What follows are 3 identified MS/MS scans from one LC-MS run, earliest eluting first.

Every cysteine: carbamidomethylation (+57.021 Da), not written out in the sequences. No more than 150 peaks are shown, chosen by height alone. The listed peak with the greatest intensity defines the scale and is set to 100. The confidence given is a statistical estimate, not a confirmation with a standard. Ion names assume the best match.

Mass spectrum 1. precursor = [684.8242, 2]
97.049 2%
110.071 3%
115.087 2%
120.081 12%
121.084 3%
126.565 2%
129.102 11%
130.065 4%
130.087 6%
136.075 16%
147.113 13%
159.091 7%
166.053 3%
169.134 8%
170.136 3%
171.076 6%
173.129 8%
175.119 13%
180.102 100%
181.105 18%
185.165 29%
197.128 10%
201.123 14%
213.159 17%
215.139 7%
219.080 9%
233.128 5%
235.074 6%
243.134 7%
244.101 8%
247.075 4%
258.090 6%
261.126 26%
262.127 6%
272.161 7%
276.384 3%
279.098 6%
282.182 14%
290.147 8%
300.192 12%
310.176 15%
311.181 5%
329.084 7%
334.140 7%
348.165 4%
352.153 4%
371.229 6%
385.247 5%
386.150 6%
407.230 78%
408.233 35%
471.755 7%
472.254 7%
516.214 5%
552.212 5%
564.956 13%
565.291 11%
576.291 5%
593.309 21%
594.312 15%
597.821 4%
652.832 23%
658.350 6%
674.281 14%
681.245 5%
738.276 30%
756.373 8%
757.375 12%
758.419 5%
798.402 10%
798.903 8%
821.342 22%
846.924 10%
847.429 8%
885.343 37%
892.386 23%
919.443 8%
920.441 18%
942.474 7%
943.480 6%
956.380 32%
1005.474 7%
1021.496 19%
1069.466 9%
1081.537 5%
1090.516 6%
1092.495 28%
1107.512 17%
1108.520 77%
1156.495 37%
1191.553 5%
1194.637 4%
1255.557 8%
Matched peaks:
175.119: y1 +R
290.147: y2 +D
552.212: y4 +M[+15.9949]D
681.245: y5 +E
738.276: y6 +G
885.343: y7 +F
956.380: y8 +A
1069.466: y9 +L
1156.495: y10 +S
213.159: b2 +VL
300.192: b3 +S
821.342: y7-CH4SO
892.386: y8-CH4SO
1092.495: y10-CH4SO
282.182: b3-H2O
185.165: a2
652.832: parent-CH4SO²⁺
272.161: int(SLA)
334.140: int(FGE)
385.247: int(LSLA)
120.081: imm F
121.084: imm F isotope
Matches:
  VLSLAFGEM[+15.9949]DDR (very strong)
Mods: oxidation on M9
Monoisotopic mass: 1367.6391 Da
Cleavages seen: 9 of 11
Stretches of unproven order: V1-L2, M9-D10
Probable co-eluting peptide: LM[+15.9949]STYYWPYK/2 at m/z 684.32, with y1 147.113, b2 261.126, y2 310.176, y3 407.230, y4 593.309, y5 756.373, y6 919.443, y8 1107.512

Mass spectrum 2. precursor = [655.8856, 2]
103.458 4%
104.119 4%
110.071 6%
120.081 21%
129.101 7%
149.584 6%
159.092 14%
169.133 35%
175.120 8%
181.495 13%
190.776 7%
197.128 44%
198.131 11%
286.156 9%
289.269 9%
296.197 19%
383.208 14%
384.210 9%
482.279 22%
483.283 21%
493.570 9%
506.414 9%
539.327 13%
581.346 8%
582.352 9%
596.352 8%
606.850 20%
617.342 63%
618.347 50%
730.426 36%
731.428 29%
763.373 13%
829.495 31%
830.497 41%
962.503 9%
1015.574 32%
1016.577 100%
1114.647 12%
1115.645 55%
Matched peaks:
175.120: y1 +R
617.342: y5
730.426: y6 +L
829.495: y7 +V
1015.574: y8 +W
1114.647: y9 +V
197.128: b2 +VP
296.197: b3 +V
482.279: b4 +W
581.346: b5 +V
169.133: a2
286.156: int(VW)
383.208: int(PVW)
120.081: imm F
159.092: imm W
198.131: b2 isotope
618.347: y5 isotope
731.428: y6 isotope
Matches:
  VPVWVLPFPTR (very strong)
Mods: none
Monoisotopic mass: 1309.7547 Da
Cleavages seen: 6 of 10
Stretches of unproven order: V1-P2, P7-T10

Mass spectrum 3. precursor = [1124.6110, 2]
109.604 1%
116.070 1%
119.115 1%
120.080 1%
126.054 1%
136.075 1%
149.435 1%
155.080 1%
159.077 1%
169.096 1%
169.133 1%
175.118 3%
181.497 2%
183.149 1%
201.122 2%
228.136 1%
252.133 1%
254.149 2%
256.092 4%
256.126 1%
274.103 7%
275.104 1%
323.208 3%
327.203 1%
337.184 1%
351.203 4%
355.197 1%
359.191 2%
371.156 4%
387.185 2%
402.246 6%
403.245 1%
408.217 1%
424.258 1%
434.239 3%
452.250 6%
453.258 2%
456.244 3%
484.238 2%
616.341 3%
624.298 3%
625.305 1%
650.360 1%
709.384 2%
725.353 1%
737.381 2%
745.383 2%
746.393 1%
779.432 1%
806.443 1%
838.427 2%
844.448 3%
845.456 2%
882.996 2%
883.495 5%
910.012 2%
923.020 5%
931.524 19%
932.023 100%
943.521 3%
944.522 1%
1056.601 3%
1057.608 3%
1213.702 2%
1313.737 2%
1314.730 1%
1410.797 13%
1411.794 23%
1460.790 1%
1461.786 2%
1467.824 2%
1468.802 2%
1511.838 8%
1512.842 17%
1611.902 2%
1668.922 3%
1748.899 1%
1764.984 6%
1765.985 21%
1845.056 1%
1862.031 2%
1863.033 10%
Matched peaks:
175.118: y1 +R
402.246: y3 +NL
616.341: y5 +VD
745.383: y6 +E
844.448: y7 +V
943.521: y8 +V
1056.601: y9 +L
1313.737: y12 +TGV
1410.797: y13 +P
1511.838: y14 +T
1764.984: y17 +PGV
882.996: y17²⁺
1862.031: y18 +P
931.524: y18²⁺
159.077: b2 +AS
274.103: b3 +D
387.185: b4 +L
484.238: b5 +P
737.381: b8 +PGV
838.427: b9 +T
256.092: b3-H2O
359.191: a4
456.244: a5
709.384: a8
252.133: int(PPG)
254.149: int(PGV)
351.203: int(PPGV)
355.197: int(PGVT)
452.250: int(PPGVT)
275.104: b3 isotope
453.258: int(PPGVT) isotope
845.456: y7 isotope
944.522: y8 isotope
1057.608: y9 isotope
1314.730: y12 isotope
1411.794: y13 isotope
Matches:
  ASDLPPGVTPTGVLVVEVDNLR (very strong)
Mods: none
Monoisotopic mass: 2247.2111 Da
Cleavages seen: 14 of 21
Stretches of unproven order: A1-S2, P6-V8, T11-V13, V18-D19, N20-L21

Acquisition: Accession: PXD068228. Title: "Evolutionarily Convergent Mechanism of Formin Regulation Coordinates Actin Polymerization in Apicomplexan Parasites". The sample was prepared from Toxoplasma gondii ME49. Conditions of this sample: strain: ME49; extract: in-gel tryptic digest. Proteins were proteolysed with trypsin. Spectra from Orbitrap Eclipse.